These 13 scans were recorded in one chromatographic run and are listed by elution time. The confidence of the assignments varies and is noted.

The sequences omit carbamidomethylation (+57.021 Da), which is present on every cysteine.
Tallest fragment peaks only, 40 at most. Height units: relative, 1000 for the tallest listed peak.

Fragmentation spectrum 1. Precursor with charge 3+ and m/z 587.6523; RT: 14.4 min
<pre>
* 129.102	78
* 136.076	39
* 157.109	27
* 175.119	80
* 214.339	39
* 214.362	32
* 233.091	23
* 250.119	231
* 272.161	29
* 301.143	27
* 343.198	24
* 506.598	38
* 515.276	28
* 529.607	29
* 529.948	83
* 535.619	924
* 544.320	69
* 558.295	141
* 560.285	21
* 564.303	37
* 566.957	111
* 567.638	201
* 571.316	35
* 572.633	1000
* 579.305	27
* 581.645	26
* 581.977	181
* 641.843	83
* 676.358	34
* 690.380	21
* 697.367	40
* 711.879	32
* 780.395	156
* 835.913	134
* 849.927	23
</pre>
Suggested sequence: none found

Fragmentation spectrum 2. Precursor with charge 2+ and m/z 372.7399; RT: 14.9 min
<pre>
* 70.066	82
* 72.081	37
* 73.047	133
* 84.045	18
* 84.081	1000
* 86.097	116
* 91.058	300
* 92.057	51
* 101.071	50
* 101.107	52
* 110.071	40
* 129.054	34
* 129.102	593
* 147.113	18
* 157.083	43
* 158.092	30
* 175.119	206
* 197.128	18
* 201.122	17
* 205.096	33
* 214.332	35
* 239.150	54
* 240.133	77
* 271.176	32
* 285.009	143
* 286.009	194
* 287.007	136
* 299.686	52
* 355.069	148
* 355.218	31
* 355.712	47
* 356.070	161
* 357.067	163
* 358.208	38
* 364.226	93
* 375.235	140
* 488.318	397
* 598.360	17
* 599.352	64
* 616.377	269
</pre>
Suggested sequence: KAGISIR (80%)
Peaks accounted for: 84.081 (imm(K-NH3)) | 488.318 (y4) | 616.377 (y6) | 175.119 (y1) | 375.235 (y3) | 86.097 (imm(L/I)) | 364.226 (p-NH3^2+) | 240.133 (b3-NH3) | 599.352 (y6-NH3) | 239.150 (b3-H2O) | 101.107 (a1) | 299.686 (y6-H2O^2+) | 358.208 (y3-NH3) | 271.176 (y2-NH3) | 158.092 (y1-NH3) | 598.360 (y6-H2O)

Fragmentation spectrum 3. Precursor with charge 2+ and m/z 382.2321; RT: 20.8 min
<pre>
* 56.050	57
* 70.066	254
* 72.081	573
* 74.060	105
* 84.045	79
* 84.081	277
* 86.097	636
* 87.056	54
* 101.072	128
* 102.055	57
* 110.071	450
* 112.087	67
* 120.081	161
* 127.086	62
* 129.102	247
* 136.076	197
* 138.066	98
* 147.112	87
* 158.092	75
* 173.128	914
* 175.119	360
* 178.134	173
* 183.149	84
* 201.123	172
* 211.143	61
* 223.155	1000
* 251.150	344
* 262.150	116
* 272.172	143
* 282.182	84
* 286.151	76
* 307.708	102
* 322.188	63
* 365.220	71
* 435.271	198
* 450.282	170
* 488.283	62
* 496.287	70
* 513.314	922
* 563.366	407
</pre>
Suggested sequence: HIPIAGR (30%)
Peaks accounted for: 223.155 (a2) | 513.314 (y5) | 86.097 (imm(L/I)) | 110.071 (imm(H)) | 175.119 (y1) | 251.150 (b2) | 70.066 (imm(P)) | 183.149 (int(IP-CO)) | 282.182 (int(PIA)) | 286.151 (y3-NH3) | 158.092 (y1-NH3) | 496.287 (y5-NH3) | 112.087 (imm(R-NH3)) | 211.143 (int(IP))

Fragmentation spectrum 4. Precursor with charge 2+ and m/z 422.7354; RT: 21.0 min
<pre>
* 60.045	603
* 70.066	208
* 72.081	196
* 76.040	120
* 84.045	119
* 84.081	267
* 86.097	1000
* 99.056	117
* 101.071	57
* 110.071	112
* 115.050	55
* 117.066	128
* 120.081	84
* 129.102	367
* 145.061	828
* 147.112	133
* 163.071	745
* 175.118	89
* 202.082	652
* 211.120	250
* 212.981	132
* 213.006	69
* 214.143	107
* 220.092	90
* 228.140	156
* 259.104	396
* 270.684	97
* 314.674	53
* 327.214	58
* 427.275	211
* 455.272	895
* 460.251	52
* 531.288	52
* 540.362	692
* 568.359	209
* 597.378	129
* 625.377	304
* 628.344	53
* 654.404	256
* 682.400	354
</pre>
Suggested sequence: AVNRAGEK (25%)
Peaks accounted for: 129.102 (y1-H2O) | 84.081 (imm(K-NH3)) | 72.081 (imm(V)) | 147.112 (y1) | 84.045 (imm(E-H2O))

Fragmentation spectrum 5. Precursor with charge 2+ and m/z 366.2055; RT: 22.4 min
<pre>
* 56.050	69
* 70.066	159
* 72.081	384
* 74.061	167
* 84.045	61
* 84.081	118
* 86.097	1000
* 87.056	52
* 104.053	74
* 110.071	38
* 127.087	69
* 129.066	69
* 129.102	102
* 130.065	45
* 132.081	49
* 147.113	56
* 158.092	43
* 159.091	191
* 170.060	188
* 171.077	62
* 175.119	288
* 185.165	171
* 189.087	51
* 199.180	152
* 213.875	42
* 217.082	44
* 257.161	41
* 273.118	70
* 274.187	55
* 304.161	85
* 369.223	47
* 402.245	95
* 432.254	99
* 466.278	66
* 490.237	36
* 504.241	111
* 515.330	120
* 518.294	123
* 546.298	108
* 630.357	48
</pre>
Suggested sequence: TGNVNVK (45%)
Peaks accounted for: 72.081 (imm(V)) | 74.061 (a1) | 84.081 (imm(K-NH3)) | 129.102 (y1-H2O) | 273.118 (b3) | 147.113 (y1) | 87.056 (imm(N)) | 630.357 (y6)

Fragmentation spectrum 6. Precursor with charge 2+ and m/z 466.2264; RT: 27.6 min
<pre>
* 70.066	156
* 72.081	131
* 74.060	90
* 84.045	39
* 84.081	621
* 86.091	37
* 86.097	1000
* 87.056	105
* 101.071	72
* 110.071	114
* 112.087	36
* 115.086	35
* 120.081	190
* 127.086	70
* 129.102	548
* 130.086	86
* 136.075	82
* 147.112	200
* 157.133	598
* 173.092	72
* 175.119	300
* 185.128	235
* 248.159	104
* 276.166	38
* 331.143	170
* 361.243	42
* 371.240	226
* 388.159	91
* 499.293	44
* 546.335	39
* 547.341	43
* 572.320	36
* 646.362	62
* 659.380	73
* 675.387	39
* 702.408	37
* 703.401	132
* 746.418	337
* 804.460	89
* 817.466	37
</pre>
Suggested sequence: no peptide assigned

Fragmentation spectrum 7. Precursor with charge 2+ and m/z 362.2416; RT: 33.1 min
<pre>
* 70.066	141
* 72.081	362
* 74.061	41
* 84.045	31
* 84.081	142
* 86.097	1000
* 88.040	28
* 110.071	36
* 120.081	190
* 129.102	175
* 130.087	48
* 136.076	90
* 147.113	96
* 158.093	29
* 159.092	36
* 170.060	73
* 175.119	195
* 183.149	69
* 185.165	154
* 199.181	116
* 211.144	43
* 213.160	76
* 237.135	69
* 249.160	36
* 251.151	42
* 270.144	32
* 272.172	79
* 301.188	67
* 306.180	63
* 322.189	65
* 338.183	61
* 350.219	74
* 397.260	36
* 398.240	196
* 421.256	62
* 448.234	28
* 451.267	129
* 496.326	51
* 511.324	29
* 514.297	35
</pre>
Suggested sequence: IVIPPGK (65%)
Peaks accounted for: 86.097 (imm(L/I)) | 72.081 (imm(V)) | 398.240 (y4) | 129.102 (y1-H2O) | 185.165 (a2) | 84.081 (imm(K-NH3)) | 70.066 (imm(P)) | 147.113 (y1) | 213.160 (b2) | 183.149 (int(IP-CO)) | 301.188 (y3) | 130.087 (y1-NH3) | 211.144 (int(IP)) | 511.324 (y5)

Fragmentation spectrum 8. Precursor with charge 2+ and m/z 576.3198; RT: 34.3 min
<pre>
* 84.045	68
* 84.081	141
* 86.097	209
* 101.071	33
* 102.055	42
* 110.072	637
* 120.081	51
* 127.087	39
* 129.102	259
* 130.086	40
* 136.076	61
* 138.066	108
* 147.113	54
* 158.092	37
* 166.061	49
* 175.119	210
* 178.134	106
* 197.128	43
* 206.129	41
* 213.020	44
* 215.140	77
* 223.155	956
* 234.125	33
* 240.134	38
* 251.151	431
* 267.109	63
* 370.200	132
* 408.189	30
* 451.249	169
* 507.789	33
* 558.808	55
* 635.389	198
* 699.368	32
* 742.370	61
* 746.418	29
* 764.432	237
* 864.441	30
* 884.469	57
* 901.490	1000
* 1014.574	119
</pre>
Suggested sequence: HLWANELIR (60%)
Peaks accounted for: 901.490 (y7) | 223.155 (a2) | 110.072 (imm(H)) | 251.151 (b2) | 175.119 (y1) | 86.097 (imm(L/I)) | 451.249 (y7^2+) | 1014.574 (y8) | 84.045 (imm(E-H2O)) | 884.469 (y7-NH3) | 102.055 (imm(E)) | 158.092 (y1-NH3) | 507.789 (y8^2+) | 864.441 (b7)

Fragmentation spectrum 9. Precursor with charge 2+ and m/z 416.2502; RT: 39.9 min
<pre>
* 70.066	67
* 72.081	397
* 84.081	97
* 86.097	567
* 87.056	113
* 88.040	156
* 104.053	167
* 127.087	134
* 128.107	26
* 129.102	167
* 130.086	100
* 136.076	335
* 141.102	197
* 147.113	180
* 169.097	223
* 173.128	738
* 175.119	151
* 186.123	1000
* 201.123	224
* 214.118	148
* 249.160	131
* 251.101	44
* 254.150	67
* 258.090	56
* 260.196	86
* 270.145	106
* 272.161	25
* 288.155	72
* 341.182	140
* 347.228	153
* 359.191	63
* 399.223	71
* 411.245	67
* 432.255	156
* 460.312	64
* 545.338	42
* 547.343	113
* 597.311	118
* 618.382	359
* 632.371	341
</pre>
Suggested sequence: NVASLSLK (95%)
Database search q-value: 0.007
Peaks accounted for: 186.123 (a2) | 173.128 (int(SL-CO)) | 86.097 (imm(L/I)) | 72.081 (imm(V)) | 618.382 (y6) | 201.123 (int(SL)) | 147.113 (y1) | 129.102 (y1-H2O) | 347.228 (y3) | 214.118 (b2) | 87.056 (a1) | 547.343 (y5) | 270.145 (int(SLS-H2O)) | 130.086 (y1-NH3) | 84.081 (imm(K-NH3)) | 260.196 (y2) | 288.155 (int(SLS)) | 254.150 (int(ASL-H2O)) | 460.312 (y4) | 359.191 (int(ASLS)) | 272.161 (int(ASL))

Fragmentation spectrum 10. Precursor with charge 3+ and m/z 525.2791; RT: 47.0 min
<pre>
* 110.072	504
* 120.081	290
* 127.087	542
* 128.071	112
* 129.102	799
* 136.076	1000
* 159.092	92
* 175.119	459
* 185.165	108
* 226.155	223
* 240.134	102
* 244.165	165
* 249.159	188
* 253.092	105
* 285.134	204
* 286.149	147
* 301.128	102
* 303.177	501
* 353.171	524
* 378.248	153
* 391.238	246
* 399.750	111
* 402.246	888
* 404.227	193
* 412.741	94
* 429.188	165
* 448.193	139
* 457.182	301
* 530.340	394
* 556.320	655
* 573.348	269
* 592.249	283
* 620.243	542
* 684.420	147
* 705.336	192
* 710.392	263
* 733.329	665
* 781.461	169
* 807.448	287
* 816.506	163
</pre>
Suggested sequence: unassigned

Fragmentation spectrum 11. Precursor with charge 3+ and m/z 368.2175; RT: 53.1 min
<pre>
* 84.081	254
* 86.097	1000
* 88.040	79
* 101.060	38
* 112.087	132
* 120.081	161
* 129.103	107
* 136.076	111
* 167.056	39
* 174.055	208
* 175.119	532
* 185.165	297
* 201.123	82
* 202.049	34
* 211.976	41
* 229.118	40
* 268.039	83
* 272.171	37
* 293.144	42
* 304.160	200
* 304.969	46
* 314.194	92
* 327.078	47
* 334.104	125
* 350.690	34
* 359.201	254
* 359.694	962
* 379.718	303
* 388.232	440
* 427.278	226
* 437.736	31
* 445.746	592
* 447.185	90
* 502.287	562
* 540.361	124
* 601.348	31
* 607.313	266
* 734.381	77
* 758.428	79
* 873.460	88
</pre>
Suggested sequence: not identified

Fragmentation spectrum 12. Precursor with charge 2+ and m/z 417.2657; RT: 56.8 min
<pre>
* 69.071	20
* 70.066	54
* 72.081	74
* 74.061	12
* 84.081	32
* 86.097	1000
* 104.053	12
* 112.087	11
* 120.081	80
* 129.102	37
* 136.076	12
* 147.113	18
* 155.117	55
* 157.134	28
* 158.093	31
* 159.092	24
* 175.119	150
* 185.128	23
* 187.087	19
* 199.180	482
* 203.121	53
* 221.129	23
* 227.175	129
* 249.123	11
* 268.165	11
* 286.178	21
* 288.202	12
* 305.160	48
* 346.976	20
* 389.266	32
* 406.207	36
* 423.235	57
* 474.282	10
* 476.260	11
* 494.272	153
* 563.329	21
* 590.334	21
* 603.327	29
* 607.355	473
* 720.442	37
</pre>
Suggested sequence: IILATFR (90%)
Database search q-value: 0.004
Peaks accounted for: 86.097 (imm(L/I)) | 199.180 (a2) | 607.355 (y5) | 494.272 (y4) | 175.119 (y1) | 227.175 (b2) | 120.081 (imm(F)) | 423.235 (y3) | 305.160 (y2-NH3) | 720.442 (y6) | 406.207 (y3-NH3) | 158.093 (y1-NH3) | 157.134 (int(LA-CO)) | 221.129 (int(TF-CO)) | 185.128 (int(LA)) | 590.334 (y5-NH3) | 286.178 (int(LAT)) | 74.061 (imm(T)) | 268.165 (int(LAT-H2O)) | 249.123 (int(TF)) | 476.260 (y4-H2O) | 112.087 (imm(R-NH3))

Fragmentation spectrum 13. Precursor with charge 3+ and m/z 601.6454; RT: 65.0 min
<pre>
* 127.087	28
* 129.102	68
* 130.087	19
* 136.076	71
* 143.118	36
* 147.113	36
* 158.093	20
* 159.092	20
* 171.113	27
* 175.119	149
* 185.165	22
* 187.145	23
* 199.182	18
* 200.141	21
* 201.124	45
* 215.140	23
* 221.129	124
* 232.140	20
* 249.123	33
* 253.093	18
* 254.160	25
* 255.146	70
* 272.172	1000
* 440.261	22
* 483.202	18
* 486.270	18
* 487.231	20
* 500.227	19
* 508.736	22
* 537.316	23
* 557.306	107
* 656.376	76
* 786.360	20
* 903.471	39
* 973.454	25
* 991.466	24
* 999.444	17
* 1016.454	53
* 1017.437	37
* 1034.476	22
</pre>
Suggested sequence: no reliable match

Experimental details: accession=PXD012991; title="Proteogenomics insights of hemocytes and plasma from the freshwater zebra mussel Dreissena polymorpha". The specimen is from Dreissena polymorpha. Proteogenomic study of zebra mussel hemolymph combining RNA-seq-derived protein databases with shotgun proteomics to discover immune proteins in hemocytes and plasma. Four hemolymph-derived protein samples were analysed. The digestion used trypsin. The mass spectrometer was Q Exactive.